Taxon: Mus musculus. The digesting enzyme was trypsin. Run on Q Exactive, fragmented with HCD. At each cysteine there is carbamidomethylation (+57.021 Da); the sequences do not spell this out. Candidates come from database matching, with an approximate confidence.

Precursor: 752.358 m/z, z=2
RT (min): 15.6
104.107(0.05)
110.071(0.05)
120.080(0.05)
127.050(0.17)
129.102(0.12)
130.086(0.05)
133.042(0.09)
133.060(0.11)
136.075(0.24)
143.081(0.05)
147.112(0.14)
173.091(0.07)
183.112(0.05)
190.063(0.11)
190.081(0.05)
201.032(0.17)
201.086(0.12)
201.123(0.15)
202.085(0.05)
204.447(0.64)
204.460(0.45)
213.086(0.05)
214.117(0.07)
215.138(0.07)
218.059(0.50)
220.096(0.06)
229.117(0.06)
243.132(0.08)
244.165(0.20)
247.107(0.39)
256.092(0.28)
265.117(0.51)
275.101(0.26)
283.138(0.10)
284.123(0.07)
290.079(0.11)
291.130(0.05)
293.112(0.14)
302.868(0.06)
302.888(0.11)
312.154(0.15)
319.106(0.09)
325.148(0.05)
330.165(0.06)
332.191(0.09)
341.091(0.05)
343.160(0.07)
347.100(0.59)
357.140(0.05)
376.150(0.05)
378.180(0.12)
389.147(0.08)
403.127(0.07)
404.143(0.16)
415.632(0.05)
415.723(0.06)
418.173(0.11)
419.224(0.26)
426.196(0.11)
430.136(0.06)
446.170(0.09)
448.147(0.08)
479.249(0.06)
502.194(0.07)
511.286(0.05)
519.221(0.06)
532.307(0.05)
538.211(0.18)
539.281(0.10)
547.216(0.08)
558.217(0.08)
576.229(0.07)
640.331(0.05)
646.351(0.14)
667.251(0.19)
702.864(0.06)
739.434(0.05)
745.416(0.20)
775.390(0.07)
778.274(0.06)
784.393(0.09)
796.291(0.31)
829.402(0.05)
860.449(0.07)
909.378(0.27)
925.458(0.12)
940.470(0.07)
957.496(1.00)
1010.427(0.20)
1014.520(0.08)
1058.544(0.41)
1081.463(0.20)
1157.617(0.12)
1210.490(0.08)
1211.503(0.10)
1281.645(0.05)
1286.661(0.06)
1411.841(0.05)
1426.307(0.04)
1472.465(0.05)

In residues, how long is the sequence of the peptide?
14 residues.

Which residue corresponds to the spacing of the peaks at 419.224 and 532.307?
The gap amounts to 113.083; the matching residue is leucine or isoleucine (L/I) at residue mass 113.084.

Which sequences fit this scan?
GCEVTPDVNISGQK (prob. 99%)

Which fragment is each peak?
{"147.112": "y1", "332.191": "y3", "419.224": "y4", "532.307": "y5", "646.351": "y6", "745.416": "y7", "860.449": "y8", "957.496": "y9", "479.249": "y9++", "1058.544": "y10", "1157.617": "y11", "1286.661": "y12", "218.059": "b2", "347.100": "b3", "446.170": "b4", "547.216": "b5", "129.102": "y1-H2O", "130.086": "y1-NH3", "940.470": "y9-NH3", "190.063": "a2", "319.106": "a3", "418.173": "a4", "519.221": "a5", "312.154": "int PDV", "330.165": "int EVT", "389.147": "int CEV", "426.196": "int PDVN", "539.281": "int PDVNI", "133.042": "immonium C(cam)"}
Probably mixed in: EYEATLEECCAK/2 at m/z 751.81, with b2 293.112, y3 378.180, y4 538.211, y5 667.251, y6 796.291, y7 909.378, y8 1010.427, y9 1081.463